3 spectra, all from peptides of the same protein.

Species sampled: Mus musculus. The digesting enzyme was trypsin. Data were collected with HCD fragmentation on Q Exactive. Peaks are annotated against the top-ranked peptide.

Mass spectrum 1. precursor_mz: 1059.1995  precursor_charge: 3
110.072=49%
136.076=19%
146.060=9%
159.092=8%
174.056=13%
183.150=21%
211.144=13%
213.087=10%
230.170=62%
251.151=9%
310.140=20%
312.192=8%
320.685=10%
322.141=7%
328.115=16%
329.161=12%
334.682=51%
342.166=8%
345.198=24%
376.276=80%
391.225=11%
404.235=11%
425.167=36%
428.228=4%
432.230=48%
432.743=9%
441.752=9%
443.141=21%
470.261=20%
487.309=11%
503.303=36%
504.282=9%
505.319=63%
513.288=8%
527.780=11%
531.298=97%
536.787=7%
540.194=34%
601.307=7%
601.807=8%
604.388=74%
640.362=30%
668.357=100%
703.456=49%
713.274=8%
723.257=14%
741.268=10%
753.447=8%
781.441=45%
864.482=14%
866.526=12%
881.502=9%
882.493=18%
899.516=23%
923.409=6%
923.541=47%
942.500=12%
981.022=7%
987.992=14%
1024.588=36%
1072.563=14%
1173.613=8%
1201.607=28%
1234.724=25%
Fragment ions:
y1 +K(+229.16): 376.276
y2 +E: 505.319
y3 +V: 604.388
y4 +V: 703.456
y5 +Y: 866.526
y6 +G: 923.541
y7 +T: 1024.588
y9 +PL: 1234.724
y17 2+: 987.992
b1 +(+229.16)-D: 345.198
b2 +S: 432.230
b3 +V: 531.298
b4 +H: 668.357
b4 2+: 334.682
b5 +L: 781.441
b5 2+: 391.225
b6 +T: 882.493
b6 2+: 441.752
b7 +W(+3.99): 1072.563
b7 2+: 536.787
b8 +E: 1201.607
b8 2+: 601.307
y2-H2O: 487.309
y7-NH3 2+: 504.282
b3-H2O: 513.288
b6-H2O: 864.482
b6-H2O 2+: 432.743
b7-H2O 2+: 527.780
a2: 404.235
a3: 503.303
a4: 640.362
a5: 753.447
a8: 1173.613
internal PL-CO: 183.150
internal PL: 211.144
internal PD: 213.087
internal HL: 251.151
internal PPD: 310.140
internal PLT: 312.192
internal TGY: 322.141
internal PDD: 328.115
internal PPDD: 425.167
internal PDDD: 443.141
internal PPDDD: 540.194
imm. H: 110.072
imm. Y: 136.076
imm. W: 159.092
cleaved tag: 230.170
b8 2+ isotope: 601.807
Possible sequences:
#1 (+229.16)-DSVHLTW(+3.99)EPPDDDGGSPLTGYVVEK(+229.16)	probable, 90%

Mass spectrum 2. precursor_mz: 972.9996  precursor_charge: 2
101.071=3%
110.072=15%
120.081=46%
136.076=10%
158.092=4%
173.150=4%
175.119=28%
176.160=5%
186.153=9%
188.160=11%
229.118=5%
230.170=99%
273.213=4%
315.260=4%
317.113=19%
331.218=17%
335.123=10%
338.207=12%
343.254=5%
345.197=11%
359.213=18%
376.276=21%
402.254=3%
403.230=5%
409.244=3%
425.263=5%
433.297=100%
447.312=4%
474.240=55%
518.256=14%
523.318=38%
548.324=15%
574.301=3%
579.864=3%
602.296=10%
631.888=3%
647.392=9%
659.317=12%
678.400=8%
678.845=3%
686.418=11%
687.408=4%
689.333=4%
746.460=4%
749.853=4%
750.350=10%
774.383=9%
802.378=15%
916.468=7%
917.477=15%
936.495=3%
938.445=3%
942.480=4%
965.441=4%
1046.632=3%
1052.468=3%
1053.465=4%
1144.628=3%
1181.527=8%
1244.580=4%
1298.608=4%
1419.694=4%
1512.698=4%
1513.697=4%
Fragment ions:
y1 +K(+229.16): 376.276
y2 +G: 433.297
y3 +D: 548.324
y4 +V: 647.392
y5 +V: 746.460
b1 +(+229.16)-E: 359.213
b2 +D: 474.240
b3 +Q: 602.296
b4 +G: 659.317
b5 +E(+14.02): 802.378
b6 +Y: 965.441
b7 +S: 1052.468
b9 +FV: 1298.608
b11 +VD: 1512.698
b8-H2O: 1181.527
a1: 331.218
a3: 574.301
a5: 774.383
imm. Q: 101.071
imm. F: 120.081
imm. Y: 136.076
cleaved tag: 230.170
b7 isotope: 1053.465
b11 isotope: 1513.697
Possible sequences:
#1 (+229.16)-EDQGE(+14.02)YSFVVDGK(+229.16)	probable, 90%

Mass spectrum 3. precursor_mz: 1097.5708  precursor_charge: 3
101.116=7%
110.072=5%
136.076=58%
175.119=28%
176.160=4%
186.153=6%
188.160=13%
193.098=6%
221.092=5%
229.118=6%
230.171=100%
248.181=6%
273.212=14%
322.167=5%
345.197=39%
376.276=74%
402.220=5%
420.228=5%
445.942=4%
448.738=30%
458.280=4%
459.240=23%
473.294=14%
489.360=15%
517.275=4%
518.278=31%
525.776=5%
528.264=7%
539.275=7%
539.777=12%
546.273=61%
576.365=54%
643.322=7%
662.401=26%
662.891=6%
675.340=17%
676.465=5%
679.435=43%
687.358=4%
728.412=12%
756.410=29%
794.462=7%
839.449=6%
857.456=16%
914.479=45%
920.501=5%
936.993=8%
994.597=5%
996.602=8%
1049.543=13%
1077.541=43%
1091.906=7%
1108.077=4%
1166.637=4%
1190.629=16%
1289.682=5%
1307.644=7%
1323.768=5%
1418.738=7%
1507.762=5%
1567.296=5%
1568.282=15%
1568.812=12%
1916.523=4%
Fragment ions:
y1 +K(+229.16): 376.276
y2 +I: 489.360
y3 +W(+3.99): 679.435
y4 +D: 794.462
y5 2+ +K(+229.16): 576.365
y7 +GD: 1323.768
y11 2+: 936.993
b1 +(+229.16)-D: 345.197
b2 +G: 402.220
b3 +G: 459.240
b4 +S: 546.273
b5 +P: 643.322
b6 +I: 756.410
b7 +T: 857.456
b8 +G: 914.479
b9 +Y: 1077.541
b10 +L: 1190.629
b12 +VE: 1418.738
b4-H2O: 528.264
b7-H2O: 839.449
a4: 518.278
a6: 728.412
a9: 1049.543
parent-NH3 3+: 1091.906
internal GY-CO: 193.098
internal GY: 221.092
internal VE: 229.118
internal DK(+229.16): 473.294
imm. Y: 136.076
cleaved tag: 230.171
Possible sequences:
#1 (+229.16)-DGGSPITGYLVEYQEEGDK(+229.16)DW(+3.99)IK(+229.16)	probable, 90%

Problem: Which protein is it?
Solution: Titin (Ttn, A2ASS6).